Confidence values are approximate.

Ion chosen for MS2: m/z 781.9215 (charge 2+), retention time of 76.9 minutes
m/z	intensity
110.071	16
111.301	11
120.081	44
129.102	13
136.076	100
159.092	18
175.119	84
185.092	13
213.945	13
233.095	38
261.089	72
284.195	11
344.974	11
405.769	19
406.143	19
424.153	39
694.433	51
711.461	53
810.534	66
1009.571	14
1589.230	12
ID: EMYLTDVPGLLRR (0.90)
PTMs: none; Chemical formula: C69H115N19O20S; Theoretical neutral mass: 1561.8286 Da; Precursor mass error: -0.1 ppm; Intensity explained: 79%; Bonds covered: 5 of 12; Protein match: Bifunctional protein GlmU (glmU, A0AAD3ZY69); Protein positions: 202-214; Neutral mass: 1561.828 Da
Assignments:
136.076	imm. Y
175.119	y1
261.089	b2
810.534	y7
711.461	y6
694.433	y6-NH3
424.153	b3
233.095	a2
406.143	b3-H2O
405.769	y7²⁺
1009.571	y9-NH3
284.195	int(GLL)

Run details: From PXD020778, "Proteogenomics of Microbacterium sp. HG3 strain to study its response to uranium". Sampled organism(s): Microbacterium sp. Sample conditions: strain: HG3. Proteins were proteolysed with trypsin. For these measurements the instrument was Q Exactive HF.